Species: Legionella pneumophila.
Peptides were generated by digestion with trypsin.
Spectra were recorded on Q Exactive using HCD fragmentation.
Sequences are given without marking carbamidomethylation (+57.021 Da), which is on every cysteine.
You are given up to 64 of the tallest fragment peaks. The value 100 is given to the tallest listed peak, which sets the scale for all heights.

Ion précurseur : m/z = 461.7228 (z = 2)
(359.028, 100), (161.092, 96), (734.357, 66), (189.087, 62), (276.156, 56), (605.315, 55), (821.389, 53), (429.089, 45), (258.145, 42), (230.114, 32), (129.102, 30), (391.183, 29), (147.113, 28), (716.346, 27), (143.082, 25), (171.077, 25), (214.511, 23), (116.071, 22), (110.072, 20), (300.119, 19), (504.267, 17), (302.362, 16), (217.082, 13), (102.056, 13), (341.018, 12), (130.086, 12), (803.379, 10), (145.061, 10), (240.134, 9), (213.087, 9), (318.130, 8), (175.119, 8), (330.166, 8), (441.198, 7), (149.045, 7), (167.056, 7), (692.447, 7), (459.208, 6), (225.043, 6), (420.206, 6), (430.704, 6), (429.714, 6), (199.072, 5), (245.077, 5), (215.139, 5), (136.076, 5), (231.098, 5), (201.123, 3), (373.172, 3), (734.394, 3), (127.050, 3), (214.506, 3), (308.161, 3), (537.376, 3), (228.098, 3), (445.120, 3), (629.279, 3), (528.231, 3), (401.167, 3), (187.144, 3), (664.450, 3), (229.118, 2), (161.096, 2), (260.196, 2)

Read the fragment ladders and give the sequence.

Precursor: m/z 461.7228; charge: 2+; neutral mass: 921.431 Da.

y ladder from the C-terminus, baseline water + proton = 19.018:
y1 147.113: +128.095 = K
y2 276.156: +129.043 = E
y3 391.183: +115.027 = D
y4 504.267: +113.084 = L/I
y5 605.315: +101.048 = T
y6 734.357: +129.042 = E
y7 821.389: +87.032 = S
Last y -> MH+ (whole peptide): 101.05 = T

With a proton (1.007) as the starting point, the b ladder from the N-terminus reads:
b2 189.087: +188.080 = a gap consistent with G + M, or S + T
b3 318.130: +129.043 = E

With a calculated mass of 921.429 Da, TSETLDEK is the matched peptide. Telling L from I takes more than these masses.

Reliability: secure
Identified fragments:
* 102.06 = immonium E
* 129.10 = y1-H2O
* 130.09 = y1-NH3
* 147.11 = y1
* 161.09 = a2
* 171.08 = b2-H2O
* 187.14 = int TL-CO
* 189.09 = b2
* 199.07 = int SE-H2O
* 201.12 = int LD-CO
* 213.09 = int ET-H2O
* 215.14 = int TL
* 217.08 = int SE
* 229.12 = int LD
* 231.10 = int ET
* 245.08 = int DE
* 258.15 = y2-H2O
* 276.16 = y2
* 300.12 = b3-H2O
* 318.13 = b3
* 330.17 = int TLD
* 373.17 = y3-H2O
* 391.18 = y3
* 401.17 = b4-H2O
* 459.21 = int ETLD
* 504.27 = y4
* 605.32 = y5
* 629.28 = b6-H2O
* 716.35 = y6-H2O
* 734.36 = y6
* 803.38 = y7-H2O
* 821.39 = y7